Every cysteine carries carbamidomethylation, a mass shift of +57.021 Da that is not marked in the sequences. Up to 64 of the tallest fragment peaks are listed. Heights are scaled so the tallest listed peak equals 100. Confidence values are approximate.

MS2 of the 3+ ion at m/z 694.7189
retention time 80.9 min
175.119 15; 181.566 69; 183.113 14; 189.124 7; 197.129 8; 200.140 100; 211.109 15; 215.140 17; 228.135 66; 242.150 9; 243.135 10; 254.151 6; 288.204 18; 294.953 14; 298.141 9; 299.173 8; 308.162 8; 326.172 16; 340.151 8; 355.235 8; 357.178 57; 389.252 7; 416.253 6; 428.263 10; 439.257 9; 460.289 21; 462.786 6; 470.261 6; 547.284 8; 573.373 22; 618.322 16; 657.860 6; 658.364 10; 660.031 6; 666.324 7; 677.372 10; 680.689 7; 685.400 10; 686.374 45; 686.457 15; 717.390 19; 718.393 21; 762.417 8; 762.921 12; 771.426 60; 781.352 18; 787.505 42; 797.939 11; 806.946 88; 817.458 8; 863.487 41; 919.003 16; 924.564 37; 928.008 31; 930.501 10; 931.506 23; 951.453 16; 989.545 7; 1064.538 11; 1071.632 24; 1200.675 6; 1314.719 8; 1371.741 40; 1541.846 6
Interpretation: NLEIAK(ac)GNEFHTILATLR
Est. probability: 99%
Could also be: none close
PTMs: acetylation on K6
Formula: C93H152N26O28
Monoisotopic mass: 2081.1269 Da
Mass error: +3.8 ppm
Protein: Pre-rRNA-processing protein RIX1 (RIX1, P38883)
Location: 14-31
Observed mass: 2081.135 Da
Matched peaks:
175.119 15 "y_1"; 181.566 69 "?"; 183.113 14 "?"; 189.124 7 "?"; 197.129 8 "int TI-18"; 200.140 100 "a_2"; 211.109 15 "b_2-17"; 215.140 17 "int TI"; 228.135 66 "b_2"; 242.150 9 "int AK(ac)"; 243.135 10 "int LE"; 254.151 6 "?"; 288.204 18 "y_2"; 294.953 14 "?"; 298.141 9 "?"; 299.173 8 "int AK(ac)G"; 308.162 8 "?"; 326.172 16 "?"; 340.151 8 "b_3-17"; 355.235 8 "int IAK(ac)"; 357.178 57 "b_3"; 389.252 7 "y_3"; 416.253 6 "?"; 428.263 10 "?"; 439.257 9 "?"; 460.289 21 "y_4"; 462.786 6 "y_8(2+)"; 470.261 6 "b_4"; 547.284 8 "?"; 573.373 22 "y_5"; 618.322 16 "?"; 657.860 6 "y_11(2+)"; 658.364 10 "y_11(2+)+i"; 660.031 6 "?"; 666.324 7 "?"; 677.372 10 "y_12-18(2+)"; 680.689 7 "?"; 685.400 10 "?"; 686.374 45 "y_12(2+)"; 686.457 15 "y_6"; 717.390 19 "?"; 718.393 21 "?"; 762.417 8 "y_13-18(2+)"; 762.921 12 "y_13-17(2+)"; 771.426 60 "y_13(2+)"; 781.352 18 "?"; 787.505 42 "y_7"; 797.939 11 "y_14-18(2+)"; 806.946 88 "y_14(2+)"; 817.458 8 "?"; 863.487 41 "y_15(2+)"; 919.003 16 "y_16-18(2+)"; 924.564 37 "y_8"; 928.008 31 "y_16(2+)"; 930.501 10 "?"; 931.506 23 "?"; 951.453 16 "?"; 989.545 7 "?"; 1064.538 11 "?"; 1071.632 24 "y_9"; 1200.675 6 "y_10"; 1314.719 8 "y_11"; 1371.741 40 "y_12"; 1541.846 6 "y_13"

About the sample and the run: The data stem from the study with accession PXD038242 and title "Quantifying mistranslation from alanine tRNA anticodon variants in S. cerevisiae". The sample comes from Saccharomyces cerevisiae. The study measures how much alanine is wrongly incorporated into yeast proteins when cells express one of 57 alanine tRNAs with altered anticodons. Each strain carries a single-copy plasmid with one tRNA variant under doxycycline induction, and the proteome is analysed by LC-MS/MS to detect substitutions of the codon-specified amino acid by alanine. Experimental condition: material: cells; medium: medium lacking leucine and uracil. Enzyme: trypsin. Acquisition: HCD on Orbitrap Eclipse.